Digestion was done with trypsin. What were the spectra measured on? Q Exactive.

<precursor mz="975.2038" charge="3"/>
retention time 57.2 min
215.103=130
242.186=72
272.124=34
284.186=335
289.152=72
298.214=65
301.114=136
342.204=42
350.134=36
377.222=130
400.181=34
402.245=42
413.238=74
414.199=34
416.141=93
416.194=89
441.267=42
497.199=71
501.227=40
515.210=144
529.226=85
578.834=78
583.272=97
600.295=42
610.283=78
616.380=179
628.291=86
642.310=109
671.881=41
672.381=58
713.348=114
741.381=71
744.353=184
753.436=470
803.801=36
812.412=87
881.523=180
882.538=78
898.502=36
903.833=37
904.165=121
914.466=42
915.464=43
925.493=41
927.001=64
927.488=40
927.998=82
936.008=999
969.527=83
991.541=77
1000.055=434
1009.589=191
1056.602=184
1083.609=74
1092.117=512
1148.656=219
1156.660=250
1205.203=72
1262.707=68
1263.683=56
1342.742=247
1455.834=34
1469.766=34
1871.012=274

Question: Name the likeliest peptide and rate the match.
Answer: VDGQDLLALKPGFNIWFQKHTLNLR
Confidence: 0.99
Other contenders: none

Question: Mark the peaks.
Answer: 215.103 b2, 242.186 int(LK), 272.124 b3, 298.214 int(LLA), 301.114 int(DGQ), 342.204 int(DLL), 377.222 y6++, 400.181 b4, 402.245 y3, 413.238 int(DLLA), 414.199 int(GQDL), 416.141 int(DGQD), 416.194 int(PGFN), 441.267 y7++, 497.199 b5-H2O, 515.210 b5, 578.834 y9++, 600.295 a6, 610.283 b6-H2O, 616.380 y5, 628.291 b6, 671.881 y10++, 672.381 y10++ iso1, 741.381 b7, 753.436 y6, 812.412 b8, 881.523 y7, 903.833 y23+++, 925.493 b9, 927.001 y15-H2O++, 927.488 y15-NH3++, 927.998 y15-NH3++ iso1, 936.008 y15++, 969.527 precursor-NH3+++, 991.541 y16-NH3++, 1000.055 y16++, 1009.589 y8, 1056.602 y17++, 1083.609 y18-NH3++, 1092.117 y18++, 1148.656 y19++, 1156.660 y9, 1205.203 y20++, 1262.707 y21++, 1342.742 y10, 1455.834 y11, 1871.012 y15